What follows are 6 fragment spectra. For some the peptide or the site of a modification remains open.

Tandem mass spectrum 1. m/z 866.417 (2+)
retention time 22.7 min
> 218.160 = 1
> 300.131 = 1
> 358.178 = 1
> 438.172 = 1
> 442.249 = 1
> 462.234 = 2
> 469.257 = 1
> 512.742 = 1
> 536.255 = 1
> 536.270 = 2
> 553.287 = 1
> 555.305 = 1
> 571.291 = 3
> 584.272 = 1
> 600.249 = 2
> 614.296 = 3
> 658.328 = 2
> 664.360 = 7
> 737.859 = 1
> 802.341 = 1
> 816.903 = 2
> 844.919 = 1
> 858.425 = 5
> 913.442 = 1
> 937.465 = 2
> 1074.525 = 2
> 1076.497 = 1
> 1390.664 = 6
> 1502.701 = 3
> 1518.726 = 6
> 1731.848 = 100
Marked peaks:
937.465 → y8
1074.525 → y9 +H
1390.664 → y13
1518.726 → y14 +Q
571.291 → b6
658.328 → b7 +S
462.234 → y4-NH3
1731.848 → p
Shortlist:
1) [Carbamidomethyl]-GVQGATSHC[Carbamidomethyl]LGQNFAK [35%]

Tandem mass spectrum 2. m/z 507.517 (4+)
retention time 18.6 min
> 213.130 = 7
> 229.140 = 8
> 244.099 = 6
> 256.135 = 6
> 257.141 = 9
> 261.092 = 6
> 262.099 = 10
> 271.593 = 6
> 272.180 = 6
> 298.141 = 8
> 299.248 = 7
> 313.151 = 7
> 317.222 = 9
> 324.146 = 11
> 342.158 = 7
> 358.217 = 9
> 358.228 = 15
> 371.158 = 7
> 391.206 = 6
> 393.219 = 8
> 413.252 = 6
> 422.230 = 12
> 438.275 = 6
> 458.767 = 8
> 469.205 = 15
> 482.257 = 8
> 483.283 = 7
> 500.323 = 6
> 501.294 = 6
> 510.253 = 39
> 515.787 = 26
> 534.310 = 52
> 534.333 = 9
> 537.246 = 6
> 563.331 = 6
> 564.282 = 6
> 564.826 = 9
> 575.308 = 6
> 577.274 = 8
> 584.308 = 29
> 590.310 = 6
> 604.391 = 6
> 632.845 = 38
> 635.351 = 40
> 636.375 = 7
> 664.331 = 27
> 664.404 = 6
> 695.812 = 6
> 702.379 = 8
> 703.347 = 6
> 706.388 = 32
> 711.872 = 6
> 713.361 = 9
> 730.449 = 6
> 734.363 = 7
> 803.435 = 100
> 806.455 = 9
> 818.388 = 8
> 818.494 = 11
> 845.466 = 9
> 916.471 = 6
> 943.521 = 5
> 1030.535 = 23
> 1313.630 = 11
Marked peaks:
534.310 → y4
806.455 → y6 +SK[Carbamidomethyl]
943.521 → y7 +H
1030.535 → y8 +S
515.787 → y8(2+)
584.308 → y9(2+) +H
632.845 → y10(2+) +P
422.230 → y10(3+)
342.158 → b3 +HFG
510.253 → b5 +PA
664.331 → b7 +PG
575.308 → y9-H2O(2+)
702.379 → y12-NH3(2+)
324.146 → b3-H2O
257.141 → a2
482.257 → a5
Shortlist:
1) HFGPAPGVPHSHSK[Carbamidomethyl]PYVR [65%]
2) HFGPAPGVPHSH[Carbamidomethyl]SKPYVR [5%]
Same sequence; the site is what is uncertain.

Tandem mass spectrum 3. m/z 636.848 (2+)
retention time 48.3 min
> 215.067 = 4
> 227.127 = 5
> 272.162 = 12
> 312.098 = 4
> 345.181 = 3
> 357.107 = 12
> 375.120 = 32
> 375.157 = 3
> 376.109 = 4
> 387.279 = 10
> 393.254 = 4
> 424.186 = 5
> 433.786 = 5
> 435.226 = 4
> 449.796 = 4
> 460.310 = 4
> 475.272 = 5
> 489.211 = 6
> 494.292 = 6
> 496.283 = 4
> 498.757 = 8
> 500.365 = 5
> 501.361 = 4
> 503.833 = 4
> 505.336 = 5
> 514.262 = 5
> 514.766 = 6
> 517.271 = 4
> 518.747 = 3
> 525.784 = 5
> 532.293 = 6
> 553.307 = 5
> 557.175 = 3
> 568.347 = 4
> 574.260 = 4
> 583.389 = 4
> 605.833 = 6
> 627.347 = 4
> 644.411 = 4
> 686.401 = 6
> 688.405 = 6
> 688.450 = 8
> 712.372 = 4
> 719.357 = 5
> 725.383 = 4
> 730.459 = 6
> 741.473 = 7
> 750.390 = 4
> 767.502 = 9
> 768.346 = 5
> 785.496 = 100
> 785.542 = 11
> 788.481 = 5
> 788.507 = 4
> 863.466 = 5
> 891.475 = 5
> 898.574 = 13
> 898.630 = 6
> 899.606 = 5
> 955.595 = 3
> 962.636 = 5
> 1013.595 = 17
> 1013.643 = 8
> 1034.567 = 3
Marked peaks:
387.279 → y3 +LVR
500.365 → y4 +L
688.450 → y6 +TS
785.496 → y7 +P
393.254 → y7(2+)
898.574 → y8 +L
449.796 → y8(2+)
1013.595 → y9 +D
375.120 → b3 +[Carbamidomethyl]-DSD
767.502 → y7-H2O
357.107 → b3-H2O
Shortlist:
1) [Carbamidomethyl]-DSDLPTSLLVR [35%]
2) DSD[Carbamidomethyl]LPTSLLVR [15%]
3) D[Carbamidomethyl]SDLPTSLLVR [10%]
Same sequence; the site is what is uncertain.

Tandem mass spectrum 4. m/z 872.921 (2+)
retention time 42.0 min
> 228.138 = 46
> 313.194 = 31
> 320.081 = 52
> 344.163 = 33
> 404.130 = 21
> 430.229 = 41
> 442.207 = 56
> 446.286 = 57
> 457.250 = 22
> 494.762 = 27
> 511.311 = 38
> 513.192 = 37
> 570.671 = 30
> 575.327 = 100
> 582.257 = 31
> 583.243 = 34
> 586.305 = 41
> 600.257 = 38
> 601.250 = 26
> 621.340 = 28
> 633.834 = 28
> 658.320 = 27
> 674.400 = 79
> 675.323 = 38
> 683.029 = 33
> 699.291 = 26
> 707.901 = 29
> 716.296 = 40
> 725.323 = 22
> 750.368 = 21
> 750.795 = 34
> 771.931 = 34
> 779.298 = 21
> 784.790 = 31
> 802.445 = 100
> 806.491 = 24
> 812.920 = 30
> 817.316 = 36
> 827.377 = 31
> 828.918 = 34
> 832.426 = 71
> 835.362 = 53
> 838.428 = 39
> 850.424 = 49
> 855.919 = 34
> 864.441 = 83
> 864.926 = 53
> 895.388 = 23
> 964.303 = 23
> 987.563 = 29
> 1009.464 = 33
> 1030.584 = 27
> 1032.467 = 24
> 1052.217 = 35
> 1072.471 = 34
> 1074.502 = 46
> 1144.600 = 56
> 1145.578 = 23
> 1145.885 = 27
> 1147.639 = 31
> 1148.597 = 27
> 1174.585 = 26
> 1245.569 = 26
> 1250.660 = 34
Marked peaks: nothing assigned
Shortlist: unknown

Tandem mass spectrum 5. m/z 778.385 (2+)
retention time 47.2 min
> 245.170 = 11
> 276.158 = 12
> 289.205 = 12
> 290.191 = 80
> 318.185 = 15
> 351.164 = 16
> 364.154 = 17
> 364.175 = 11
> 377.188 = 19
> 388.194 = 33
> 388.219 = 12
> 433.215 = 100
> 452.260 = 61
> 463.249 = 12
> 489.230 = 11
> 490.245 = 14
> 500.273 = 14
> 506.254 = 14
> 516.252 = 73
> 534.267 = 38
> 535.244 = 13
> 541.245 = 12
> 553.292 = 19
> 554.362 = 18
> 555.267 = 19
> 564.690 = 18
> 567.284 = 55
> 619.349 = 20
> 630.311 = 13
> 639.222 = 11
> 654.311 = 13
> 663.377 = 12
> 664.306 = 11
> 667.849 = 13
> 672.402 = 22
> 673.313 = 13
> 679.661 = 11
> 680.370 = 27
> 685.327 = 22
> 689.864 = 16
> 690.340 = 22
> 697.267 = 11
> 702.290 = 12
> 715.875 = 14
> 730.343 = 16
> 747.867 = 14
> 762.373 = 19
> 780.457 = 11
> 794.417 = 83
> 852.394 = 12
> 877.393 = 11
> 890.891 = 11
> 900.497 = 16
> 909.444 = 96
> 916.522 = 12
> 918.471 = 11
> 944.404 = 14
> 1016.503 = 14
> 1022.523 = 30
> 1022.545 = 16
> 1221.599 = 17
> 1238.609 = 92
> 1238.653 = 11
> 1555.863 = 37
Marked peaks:
452.260 → y4
567.284 → y5 +D
680.370 → y6 +L
794.417 → y7 +N
909.444 → y8 +D
1022.523 → y9 +I
1238.609 → y11 +DT
318.185 → b2 +[Carbamidomethyl]-LF
433.215 → b3 +D
534.267 → b4 +T
762.373 → b6 +ID
553.292 → y10-H2O(2+)
1221.599 → y11-NH3
516.252 → b4-H2O
290.191 → a2
364.154 → internal FDT
Shortlist:
1) [Carbamidomethyl]-LFDTIDNLDYAAK [75%]

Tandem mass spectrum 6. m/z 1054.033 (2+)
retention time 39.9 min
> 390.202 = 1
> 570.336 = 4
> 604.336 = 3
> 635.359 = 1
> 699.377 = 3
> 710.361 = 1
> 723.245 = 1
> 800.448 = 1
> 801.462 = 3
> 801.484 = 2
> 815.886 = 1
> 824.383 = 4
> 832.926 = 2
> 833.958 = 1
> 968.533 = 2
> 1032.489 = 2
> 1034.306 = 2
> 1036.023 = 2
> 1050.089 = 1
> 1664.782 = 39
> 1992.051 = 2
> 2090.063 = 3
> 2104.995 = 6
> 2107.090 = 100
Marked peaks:
390.202 → y3 +ENK
604.336 → y5 +TI
1992.051 → y18
570.336 → b5
699.377 → b6 +E
2107.090 → p
Shortlist:
1) DGK[Carbamidomethyl]LVESGFTTDPVTIENK [30%]
2) [Carbamidomethyl]-DGKLVESGFTTDPVTIENK [5%]
Same sequence; the site is what is uncertain.

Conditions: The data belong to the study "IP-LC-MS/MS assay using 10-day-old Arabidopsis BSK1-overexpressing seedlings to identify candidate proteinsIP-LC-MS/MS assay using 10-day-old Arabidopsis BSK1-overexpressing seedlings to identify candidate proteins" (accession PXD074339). Sample origin: Arabidopsis thaliana. Protease used: trypsin. Recorded with CID fragmentation (instrument: timsTOF Pro).